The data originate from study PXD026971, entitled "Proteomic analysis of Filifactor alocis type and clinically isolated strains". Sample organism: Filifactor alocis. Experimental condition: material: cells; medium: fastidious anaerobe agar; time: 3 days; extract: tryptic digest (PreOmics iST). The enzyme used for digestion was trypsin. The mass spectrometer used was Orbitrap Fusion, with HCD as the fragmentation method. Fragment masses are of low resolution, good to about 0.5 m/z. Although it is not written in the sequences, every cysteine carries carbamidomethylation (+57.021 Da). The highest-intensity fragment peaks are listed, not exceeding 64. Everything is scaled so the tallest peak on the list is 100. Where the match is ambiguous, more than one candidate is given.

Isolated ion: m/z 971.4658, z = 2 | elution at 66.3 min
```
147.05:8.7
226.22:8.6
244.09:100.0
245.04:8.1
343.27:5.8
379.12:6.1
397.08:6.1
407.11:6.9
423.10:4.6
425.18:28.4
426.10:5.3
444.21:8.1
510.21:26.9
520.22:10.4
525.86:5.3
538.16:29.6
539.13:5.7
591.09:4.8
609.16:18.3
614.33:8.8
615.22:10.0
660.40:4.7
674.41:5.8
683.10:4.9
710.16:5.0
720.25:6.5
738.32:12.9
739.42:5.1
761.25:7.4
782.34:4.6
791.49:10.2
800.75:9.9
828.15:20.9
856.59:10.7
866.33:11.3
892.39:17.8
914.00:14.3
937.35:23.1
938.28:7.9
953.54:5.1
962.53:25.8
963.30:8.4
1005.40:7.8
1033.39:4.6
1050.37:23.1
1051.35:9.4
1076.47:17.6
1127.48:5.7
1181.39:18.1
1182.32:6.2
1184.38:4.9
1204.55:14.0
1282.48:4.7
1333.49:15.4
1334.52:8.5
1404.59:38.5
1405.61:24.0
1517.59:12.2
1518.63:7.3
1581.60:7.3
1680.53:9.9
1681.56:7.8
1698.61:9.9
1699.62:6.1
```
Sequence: DN[Deamidated]GHIAEQAIMTTDTVPK (prob. 95%)
PTMs: deamidation on N2
Chemical formula: C81H132N22O31S
Calculated monoisotopic mass: 1940.9150 Da
Precursor error: +1.1 ppm
Bond coverage: 16 of 17
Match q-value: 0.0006
Protein match: Arginine biosynthesis bifunctional protein ArgJ (argJ, D6GTX8)
Protein positions: 145-162
Stretches of unproven order: T13-D14
Peak assignments:
```
147.05:8.7 y1
226.22:8.6 unknown
244.09:100.0 y2
245.04:8.1 unknown
343.27:5.8 y3
379.12:6.1 unknown
397.08:6.1 a4
407.11:6.9 b4-H2O
423.10:4.6 unknown
425.18:28.4 b4
426.10:5.3 unknown
444.21:8.1 y4
510.21:26.9 a5
520.22:10.4 b5-H2O
525.86:5.3 b10²⁺
538.16:29.6 b5
539.13:5.7 b5 isotope
591.09:4.8 b6-H2O
609.16:18.3 b6
614.33:8.8 unknown
615.22:10.0 unknown
660.40:4.7 y6
674.41:5.8 unknown
683.10:4.9 unknown
710.16:5.0 a7
720.25:6.5 b7-H2O
738.32:12.9 b7
739.42:5.1 b7 isotope
761.25:7.4 y7
782.34:4.6 unknown
791.49:10.2 unknown
800.75:9.9 unknown
828.15:20.9 y15²⁺
856.59:10.7 y16²⁺
866.33:11.3 b8
892.39:17.8 y8
914.00:14.3 y17²⁺
937.35:23.1 b9
938.28:7.9 b9 isotope
953.54:5.1 unknown
962.53:25.8 prec-H2O²⁺
963.30:8.4 unknown
1005.40:7.8 y9
1033.39:4.6 b10-NH3
1050.37:23.1 b10
1051.35:9.4 b10 isotope
1076.47:17.6 y10
1127.48:5.7 unknown
1181.39:18.1 b11
1182.32:6.2 b11 isotope
1184.38:4.9 unknown
1204.55:14.0 y11
1282.48:4.7 b12
1333.49:15.4 y12
1334.52:8.5 y12 isotope
1404.59:38.5 y13
1405.61:24.0 y13 isotope
1517.59:12.2 y14
1518.63:7.3 y14 isotope
1581.60:7.3 b15-H2O
1680.53:9.9 unknown
1681.56:7.8 unknown
1698.61:9.9 b16
1699.62:6.1 b16 isotope
```